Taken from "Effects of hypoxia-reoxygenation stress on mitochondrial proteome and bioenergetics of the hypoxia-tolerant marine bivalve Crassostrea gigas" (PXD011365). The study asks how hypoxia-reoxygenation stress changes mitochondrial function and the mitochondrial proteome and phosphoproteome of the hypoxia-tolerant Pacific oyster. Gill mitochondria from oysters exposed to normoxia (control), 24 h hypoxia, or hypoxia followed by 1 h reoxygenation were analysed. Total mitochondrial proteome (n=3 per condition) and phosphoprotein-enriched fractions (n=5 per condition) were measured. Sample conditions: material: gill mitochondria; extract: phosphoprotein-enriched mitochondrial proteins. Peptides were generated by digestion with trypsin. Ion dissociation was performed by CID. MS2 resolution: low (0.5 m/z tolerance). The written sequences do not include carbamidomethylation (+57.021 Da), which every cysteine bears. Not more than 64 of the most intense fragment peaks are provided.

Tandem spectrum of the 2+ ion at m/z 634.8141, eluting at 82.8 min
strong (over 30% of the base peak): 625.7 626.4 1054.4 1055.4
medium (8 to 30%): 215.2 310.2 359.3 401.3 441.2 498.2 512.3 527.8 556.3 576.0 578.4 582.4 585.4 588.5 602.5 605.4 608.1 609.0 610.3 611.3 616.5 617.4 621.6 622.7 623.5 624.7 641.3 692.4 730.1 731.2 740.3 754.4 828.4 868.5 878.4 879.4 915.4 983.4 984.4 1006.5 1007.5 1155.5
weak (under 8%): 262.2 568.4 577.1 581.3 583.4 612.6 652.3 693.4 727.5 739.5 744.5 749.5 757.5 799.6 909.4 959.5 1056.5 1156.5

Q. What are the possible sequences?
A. ITADNLEAMYK - very high

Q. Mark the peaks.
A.
ion	m/z
b2	215.2
y2	310.2
b4	401.3
y3	441.2
b5-NH3	498.2
y4	512.3
y9^2	527.8
y10^2	578.4
b6-H2O	610.3
b6-NH3	611.3
precursor-H2O^2	625.7
y5	641.3
b7-H2O	739.5
b7-NH3	740.3
y6	754.4
b7	757.5
b8	828.4
y7	868.5
b9	959.5
y8	983.4
y8 13C	984.4
y9	1054.4
y9 13C	1055.4
y10	1155.5
y10 13C	1156.5

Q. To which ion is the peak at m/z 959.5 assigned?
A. Peak m/z 959.5 -> b9: the first 9 residues (ITADNLEAM), charge 1+.